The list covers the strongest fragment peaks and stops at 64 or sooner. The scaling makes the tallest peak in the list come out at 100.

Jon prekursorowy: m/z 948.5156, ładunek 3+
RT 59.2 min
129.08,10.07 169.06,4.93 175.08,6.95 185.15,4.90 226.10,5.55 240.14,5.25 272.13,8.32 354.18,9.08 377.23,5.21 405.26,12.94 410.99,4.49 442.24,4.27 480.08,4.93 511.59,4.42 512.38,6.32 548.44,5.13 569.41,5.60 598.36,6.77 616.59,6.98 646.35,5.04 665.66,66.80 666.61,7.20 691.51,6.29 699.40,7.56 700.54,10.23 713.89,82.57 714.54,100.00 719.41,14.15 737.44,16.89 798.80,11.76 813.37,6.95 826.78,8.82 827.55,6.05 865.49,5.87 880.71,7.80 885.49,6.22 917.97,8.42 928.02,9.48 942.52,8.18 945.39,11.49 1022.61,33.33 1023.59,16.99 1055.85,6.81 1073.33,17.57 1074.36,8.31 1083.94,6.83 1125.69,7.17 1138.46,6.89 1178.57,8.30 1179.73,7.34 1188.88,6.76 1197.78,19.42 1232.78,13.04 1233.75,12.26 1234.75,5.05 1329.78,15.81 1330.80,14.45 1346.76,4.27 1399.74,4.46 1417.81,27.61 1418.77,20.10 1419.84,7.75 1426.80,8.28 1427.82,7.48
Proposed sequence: TKPSN(deam)GLPPSPTPAAPPPLPSTPAPPVTR
Reliability: 80%
Peak labels:
- 713.89: y14 2+
- 665.66: y13 2+
- 1022.61: y10
- 1417.81: b15
- 1418.77: b15 M+1
- 1073.33: y22 2+
- 1023.59: y10 M+1
- 737.44: y7
- 1329.78: y13
- 1330.80: y13 M+1
- 719.41: y7-H2O
- 1232.78: y12
- 1233.75: y12 M+1
- 700.54: b15-H2O 2+
- 1178.57: b12
- 1426.80: y14
- 942.52: parent-H2O 3+
- 699.40: b7
- 1427.82: y14 M+1
- 1179.73: b12 M+1
- 175.08: y1
- 865.49: a9
- 569.41: y5
- 1399.74: b15-H2O
- 1346.76: b14

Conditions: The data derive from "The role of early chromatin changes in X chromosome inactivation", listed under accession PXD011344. organism=Mus musculus. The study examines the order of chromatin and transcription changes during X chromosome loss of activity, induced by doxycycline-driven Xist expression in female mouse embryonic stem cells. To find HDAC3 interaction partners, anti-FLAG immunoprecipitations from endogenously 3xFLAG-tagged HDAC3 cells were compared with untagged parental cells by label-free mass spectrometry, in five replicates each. Recorded for this sample: strain: TX1072 female embryonic stem cell line or derived clone; material: embryonic stem cell nuclear extract; extract: anti-FLAG immunoprecipitation, on-bead digest. Digestion: trypsin. Which instrument and fragmentation? Orbitrap Fusion and HCD. Fragments were measured at unit resolution, so match them within 0.5 m/z.